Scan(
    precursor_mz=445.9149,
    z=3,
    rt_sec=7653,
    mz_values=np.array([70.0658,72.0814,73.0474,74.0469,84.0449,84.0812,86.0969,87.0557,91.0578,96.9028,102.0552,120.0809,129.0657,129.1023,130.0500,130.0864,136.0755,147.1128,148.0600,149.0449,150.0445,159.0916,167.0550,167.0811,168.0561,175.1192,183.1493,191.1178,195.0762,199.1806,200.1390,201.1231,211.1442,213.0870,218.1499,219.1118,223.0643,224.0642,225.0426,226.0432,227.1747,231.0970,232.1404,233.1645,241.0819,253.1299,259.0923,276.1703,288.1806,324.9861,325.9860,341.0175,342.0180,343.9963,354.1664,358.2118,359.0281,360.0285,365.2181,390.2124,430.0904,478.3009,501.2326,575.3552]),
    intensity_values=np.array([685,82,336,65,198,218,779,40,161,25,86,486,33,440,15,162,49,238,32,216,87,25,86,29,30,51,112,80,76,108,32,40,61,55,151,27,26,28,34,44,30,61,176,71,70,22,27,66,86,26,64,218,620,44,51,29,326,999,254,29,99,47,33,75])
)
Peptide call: EELFKNPIFAK - 99%
Chemical formula: C64H98N14O17
Theoretical neutral mass: 1334.7234 Da
Bonds covered: 6 of 10
Peak assignments: 70.0658 [imm(P)], 84.0449 [imm(E-H2O)], 84.0812 [imm(K-NH3)], 86.0969 [imm(L/I)], 87.0557 [imm(N)], 102.0552 [a1], 120.0809 [imm(F)], 129.1023 [y1-H2O], 130.0864 [y1-NH3], 147.1128 [y1], 200.1390 [y2-H2O], 201.1231 [y2-NH3], 218.1499 [y2], 231.0970 [a2], 241.0819 [b2-H2O], 259.0923 [b2], 288.1806 [y5++], 354.1664 [b3-H2O], 358.2118 [int(PIF)], 365.2181 [y3], 390.2124 [int(FKN)], 478.3009 [y4], 501.2326 [b4-H2O], 575.3552 [y5]

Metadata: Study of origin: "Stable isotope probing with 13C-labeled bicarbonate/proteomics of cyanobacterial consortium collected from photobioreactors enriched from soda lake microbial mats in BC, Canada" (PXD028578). The biological source of the sample is Phormidium sp. OSCR. The sample: material: cell pellet; treatment: 13C-bicarbonate (2% 13C); setting: stirred photobioreactor, 16:8 h light:dark. The protease used was trypsin. Acquisition: HCD on Q Exactive.